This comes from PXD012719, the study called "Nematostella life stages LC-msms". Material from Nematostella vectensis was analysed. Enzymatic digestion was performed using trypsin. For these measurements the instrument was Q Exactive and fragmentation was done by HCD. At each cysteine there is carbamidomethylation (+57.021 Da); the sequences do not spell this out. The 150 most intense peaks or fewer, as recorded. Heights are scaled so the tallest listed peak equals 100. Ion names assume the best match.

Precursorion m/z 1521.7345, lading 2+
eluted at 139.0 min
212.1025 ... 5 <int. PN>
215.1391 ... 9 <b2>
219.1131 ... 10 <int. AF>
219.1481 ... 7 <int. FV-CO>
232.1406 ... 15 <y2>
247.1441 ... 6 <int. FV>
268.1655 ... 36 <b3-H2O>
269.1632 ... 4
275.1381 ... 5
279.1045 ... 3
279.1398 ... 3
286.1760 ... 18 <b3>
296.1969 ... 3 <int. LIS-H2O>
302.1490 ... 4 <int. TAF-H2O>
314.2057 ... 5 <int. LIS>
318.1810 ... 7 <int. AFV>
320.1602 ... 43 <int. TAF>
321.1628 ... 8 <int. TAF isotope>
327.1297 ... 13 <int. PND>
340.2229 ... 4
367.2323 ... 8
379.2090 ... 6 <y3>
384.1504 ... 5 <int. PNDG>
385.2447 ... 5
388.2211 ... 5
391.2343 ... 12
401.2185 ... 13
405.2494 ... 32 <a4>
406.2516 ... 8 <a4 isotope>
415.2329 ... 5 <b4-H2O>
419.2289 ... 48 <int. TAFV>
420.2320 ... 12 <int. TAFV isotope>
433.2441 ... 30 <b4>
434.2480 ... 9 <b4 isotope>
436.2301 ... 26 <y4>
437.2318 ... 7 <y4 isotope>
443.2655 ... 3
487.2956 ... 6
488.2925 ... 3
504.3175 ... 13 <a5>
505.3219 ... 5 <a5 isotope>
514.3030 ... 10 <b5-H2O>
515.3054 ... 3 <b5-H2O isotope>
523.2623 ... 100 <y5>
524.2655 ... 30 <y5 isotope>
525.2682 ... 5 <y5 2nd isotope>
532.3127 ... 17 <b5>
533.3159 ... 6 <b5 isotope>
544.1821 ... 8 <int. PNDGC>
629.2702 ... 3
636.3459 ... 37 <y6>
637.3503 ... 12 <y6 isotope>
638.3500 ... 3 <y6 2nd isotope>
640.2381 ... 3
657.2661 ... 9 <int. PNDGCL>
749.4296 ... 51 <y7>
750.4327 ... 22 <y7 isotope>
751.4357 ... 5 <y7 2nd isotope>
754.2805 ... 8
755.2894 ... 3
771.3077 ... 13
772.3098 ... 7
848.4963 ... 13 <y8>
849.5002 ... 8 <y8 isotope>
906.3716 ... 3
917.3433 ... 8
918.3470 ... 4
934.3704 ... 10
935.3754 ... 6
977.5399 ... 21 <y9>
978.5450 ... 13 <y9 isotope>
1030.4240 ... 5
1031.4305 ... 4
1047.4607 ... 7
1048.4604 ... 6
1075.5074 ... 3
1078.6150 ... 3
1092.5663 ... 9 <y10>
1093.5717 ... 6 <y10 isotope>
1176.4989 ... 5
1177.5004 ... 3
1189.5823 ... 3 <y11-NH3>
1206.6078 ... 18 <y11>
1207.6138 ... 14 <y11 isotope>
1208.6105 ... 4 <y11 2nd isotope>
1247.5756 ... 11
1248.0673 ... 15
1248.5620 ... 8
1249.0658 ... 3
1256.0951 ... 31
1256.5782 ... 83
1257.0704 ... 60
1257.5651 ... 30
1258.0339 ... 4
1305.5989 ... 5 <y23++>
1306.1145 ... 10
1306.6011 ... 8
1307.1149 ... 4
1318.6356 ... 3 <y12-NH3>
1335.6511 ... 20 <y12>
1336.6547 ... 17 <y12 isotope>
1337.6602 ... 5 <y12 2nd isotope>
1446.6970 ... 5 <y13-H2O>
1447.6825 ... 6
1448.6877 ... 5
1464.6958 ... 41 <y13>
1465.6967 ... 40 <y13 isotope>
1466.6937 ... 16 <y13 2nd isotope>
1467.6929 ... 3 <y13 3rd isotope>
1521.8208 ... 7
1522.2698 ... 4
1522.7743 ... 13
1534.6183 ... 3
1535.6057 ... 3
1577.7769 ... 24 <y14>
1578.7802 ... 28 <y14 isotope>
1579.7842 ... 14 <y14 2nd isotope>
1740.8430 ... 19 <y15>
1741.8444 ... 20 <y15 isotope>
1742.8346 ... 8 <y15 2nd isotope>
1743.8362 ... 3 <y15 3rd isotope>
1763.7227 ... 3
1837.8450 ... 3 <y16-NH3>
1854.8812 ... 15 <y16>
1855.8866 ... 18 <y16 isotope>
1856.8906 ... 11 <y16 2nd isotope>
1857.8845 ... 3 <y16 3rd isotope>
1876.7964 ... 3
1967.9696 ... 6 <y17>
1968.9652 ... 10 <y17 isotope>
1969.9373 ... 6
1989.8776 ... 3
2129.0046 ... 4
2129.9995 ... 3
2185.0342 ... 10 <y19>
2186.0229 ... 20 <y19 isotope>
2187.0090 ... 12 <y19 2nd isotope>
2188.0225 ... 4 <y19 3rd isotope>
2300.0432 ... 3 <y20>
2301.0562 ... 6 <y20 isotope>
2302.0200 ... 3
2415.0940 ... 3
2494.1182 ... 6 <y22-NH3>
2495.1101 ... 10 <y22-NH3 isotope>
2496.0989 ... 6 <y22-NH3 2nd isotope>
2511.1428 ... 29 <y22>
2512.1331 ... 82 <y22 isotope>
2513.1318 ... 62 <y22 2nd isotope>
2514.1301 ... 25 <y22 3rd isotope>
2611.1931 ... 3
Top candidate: ITAFVPNDGCLNYIEENDEVLISGFGR (prob. 99%)
Error: +3.4 ppm
Matched intensity: 73%
Backbone bonds with an ion: 22 of 26
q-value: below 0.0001
From protein: Small ribosomal subunit protein uS12 (NEMVEDRAFT_v1g177191, A7RFJ1)
Stretches of unproven order: I1-T2, P6-N7, G9-C10, G26-R27